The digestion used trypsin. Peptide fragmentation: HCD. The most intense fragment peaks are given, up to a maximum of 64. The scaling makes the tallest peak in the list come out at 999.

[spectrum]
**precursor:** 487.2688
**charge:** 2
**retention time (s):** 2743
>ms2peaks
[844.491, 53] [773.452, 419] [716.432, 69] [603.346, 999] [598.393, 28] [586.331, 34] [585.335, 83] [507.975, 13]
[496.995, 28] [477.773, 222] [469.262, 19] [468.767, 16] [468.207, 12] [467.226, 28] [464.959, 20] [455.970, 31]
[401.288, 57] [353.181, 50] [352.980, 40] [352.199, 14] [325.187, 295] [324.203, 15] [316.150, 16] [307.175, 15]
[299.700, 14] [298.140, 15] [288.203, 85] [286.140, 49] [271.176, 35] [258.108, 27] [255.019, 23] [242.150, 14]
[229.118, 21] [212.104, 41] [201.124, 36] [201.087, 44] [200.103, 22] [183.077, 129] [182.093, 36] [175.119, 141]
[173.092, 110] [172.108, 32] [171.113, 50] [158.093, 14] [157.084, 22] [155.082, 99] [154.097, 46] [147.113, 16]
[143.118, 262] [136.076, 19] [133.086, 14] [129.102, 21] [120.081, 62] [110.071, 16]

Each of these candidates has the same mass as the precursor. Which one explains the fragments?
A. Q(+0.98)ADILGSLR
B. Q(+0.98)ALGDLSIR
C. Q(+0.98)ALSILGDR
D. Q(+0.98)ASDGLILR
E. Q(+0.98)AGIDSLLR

Answer: E

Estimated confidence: 0.99
Fragment annotation: y1 at 175.119, y2 at 288.203, y3 at 401.288, y5 at 603.346, y6 at 716.432, y7 at 773.452, y8 at 844.491, b2 at 201.087, b3 at 258.108, y1-NH3 at 158.093, y2-NH3 at 271.176, y5-H2O at 585.335, b2-H2O at 183.077, b4-H2O at 353.181, b5-H2O at 468.207, a2 at 173.092, int GI-CO at 143.118, int GI at 171.113, int SL at 201.124, int ID at 229.118, int AGI at 242.150, int GID at 286.140, int IDS-H2O at 298.140, int IDS at 316.150